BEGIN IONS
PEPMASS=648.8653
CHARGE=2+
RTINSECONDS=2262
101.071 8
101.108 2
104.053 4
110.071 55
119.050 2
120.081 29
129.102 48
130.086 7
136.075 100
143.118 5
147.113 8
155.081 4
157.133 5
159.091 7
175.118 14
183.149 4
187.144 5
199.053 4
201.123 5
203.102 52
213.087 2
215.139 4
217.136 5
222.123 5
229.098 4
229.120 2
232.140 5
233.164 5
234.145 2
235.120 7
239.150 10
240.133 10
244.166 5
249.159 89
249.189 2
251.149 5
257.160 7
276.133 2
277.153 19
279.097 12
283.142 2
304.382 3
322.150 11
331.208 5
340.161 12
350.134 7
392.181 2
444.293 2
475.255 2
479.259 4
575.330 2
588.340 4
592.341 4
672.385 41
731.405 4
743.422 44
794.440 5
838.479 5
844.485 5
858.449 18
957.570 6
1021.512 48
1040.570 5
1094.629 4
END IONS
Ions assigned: {"101.071": "imm(Q)", "101.108": "a1", "110.071": "imm(H)", "120.081": "imm(F)", "203.102": "y2", "239.150": "b2-H2O", "240.133": "b2-NH3", "257.160": "b2", "322.150": "y3-H2O", "340.161": "y3", "475.255": "int FVLD", "479.259": "int DIIH", "731.405": "b6", "794.440": "y7", "844.485": "b7", "957.570": "b8", "1040.570": "y9", "1094.629": "b9"}
Candidate: KQFVLDIIHPS (99%)
Modifications: none | Chemical formula: C61H97N15O16 | Mass error: -6.0 ppm | Share of listed intensity explained: 28% | Bonds covered: 6 of 10 | Observed mass: 1295.716 Da | Order taken from the database: K1-Q2, F3-V4, L5-D6, P10-S11

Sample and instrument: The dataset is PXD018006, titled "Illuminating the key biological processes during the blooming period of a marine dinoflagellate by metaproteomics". In terms of species, the sample is from Prorocentrum donghaiense. The peptides result from digestion with trypsin. The instrument was Q Exactive HF, and the fragmentation method was HCD.